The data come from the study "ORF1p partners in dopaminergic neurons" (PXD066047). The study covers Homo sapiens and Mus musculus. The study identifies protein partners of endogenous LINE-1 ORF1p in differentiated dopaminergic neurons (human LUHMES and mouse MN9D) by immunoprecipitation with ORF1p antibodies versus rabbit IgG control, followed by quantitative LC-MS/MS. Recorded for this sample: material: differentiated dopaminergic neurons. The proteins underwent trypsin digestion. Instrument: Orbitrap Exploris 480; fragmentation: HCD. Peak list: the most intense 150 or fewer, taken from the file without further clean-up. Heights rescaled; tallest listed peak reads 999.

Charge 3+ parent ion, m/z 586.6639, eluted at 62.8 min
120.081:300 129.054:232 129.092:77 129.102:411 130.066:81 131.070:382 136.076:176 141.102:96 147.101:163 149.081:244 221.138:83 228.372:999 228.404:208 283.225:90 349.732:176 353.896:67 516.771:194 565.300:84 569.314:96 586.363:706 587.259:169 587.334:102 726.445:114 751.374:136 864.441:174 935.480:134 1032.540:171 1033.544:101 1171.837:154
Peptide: KGLKEGIPALDNFLDK
Confidence: fairly confident, 90%
Monoisotopic mass: 1756.9723 Da
Precursor error: -1.4 ppm
Bonds covered: 4 of 15
Observed mass: 1756.970 Da
Order not shown by the fragments: K1-I7, D11-K16
Fragment annotation:
120.081 imm F
129.102 y1-H2O
141.102 b3-H2O²⁺
516.771 y9²⁺
726.445 b7
751.374 y6
864.441 y7
935.480 y8
1032.540 y9
1033.544 y9 isotope